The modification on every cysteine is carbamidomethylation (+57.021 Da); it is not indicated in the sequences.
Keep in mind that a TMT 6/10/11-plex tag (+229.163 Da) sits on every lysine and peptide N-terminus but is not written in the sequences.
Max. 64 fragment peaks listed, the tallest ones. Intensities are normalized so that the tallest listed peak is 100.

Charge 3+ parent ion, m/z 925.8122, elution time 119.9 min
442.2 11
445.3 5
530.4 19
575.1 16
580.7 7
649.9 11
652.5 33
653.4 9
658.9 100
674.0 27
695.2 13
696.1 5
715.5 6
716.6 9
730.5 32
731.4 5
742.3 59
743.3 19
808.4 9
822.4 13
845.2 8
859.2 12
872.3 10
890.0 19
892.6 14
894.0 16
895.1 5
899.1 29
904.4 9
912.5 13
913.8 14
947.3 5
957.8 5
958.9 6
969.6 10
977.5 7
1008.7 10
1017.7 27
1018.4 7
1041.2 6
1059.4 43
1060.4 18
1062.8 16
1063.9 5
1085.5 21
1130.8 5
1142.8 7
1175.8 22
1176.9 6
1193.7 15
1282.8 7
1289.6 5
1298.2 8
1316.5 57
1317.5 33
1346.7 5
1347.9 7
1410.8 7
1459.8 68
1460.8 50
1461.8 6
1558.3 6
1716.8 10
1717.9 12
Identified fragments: 742.3 -> y7+ | 445.3 -> y8++ +F | 1059.4 -> y10+ +P(ox)G | 530.4 -> y10++ | 1316.5 -> y13+ +P(ox)GS | 658.9 -> y13++ | 715.5 -> y14++ +L | 808.4 -> y16++ +EG | 977.5 -> y20++ | 1062.8 -> y22++ +P(ox)G | 442.2 -> b2+ +IV | 652.5 -> b4+ +PL | 822.4 -> b6+ +P(ox)G | 1289.6 -> b11+ | 1346.7 -> b12+ +G | 674.0 -> b12++ | 1459.8 -> b13+ +L | 730.5 -> b13++ | 1716.8 -> b16+ +P(ox)GS | 859.2 -> b16++ | 1017.7 -> b19++ +P(ox)GF | 649.9 -> y13-H2O++ | 1008.7 -> b19-H2O++ | 872.3 -> y8-NH3+ or y18++ | 653.4 -> b4+ iso1 | 743.3 -> y7+ iso1 | 1060.4 -> y10+ iso1 | 1317.5 -> y13+ iso1 | 1460.8 -> b13+ iso1 | 1717.9 -> b16+ iso1
Leading candidate: IVPLP(ox)GPP(ox)GAEGLP(ox)GSP(ox)GFP(ox)GPQGDR, probability 35% or other, probability 65%

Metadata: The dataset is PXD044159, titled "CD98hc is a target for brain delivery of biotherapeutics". This one is from Homo sapiens. The protease here was trypsin. Run on Orbitrap Fusion, fragmented with CID. The fragment scans are low resolution (about ±0.5 m/z).